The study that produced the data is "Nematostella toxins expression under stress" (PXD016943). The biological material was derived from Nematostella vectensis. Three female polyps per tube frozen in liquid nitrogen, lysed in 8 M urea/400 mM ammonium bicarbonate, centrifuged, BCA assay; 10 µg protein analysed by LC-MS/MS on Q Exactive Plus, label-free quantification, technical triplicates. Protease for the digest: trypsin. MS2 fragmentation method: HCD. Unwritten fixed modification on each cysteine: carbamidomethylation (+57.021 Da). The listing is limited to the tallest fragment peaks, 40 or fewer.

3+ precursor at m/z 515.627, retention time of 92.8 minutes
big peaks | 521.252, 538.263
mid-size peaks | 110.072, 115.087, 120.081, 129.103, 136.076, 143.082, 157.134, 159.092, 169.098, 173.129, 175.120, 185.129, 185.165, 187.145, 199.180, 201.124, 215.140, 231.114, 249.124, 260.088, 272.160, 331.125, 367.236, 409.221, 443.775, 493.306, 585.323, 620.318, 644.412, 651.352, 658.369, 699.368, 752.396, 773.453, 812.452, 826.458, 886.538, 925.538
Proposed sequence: KGEIGDVLLVGGMTR, 90%
Elemental formula: C66H117N19O21S; Share of listed intensity explained: 22%; Backbone bonds with an ion: 5 of 14; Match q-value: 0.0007; From protein: Stress-70 protein, mitochondrial (NEMVEDRAFT_v1g86017, A7RLN7); Position in protein: 336-350; Organism: Nematostella vectensis; Measured neutral mass: 1543.859 Da; Order not fixed by the main ion series: K1-V7, G11-T14
Labelled peaks: y5 at 521.252, y6 at 620.318, b8 at 812.452, b7 at 699.368, y1 at 175.120, b9 at 925.538, b2-NH3 at 169.098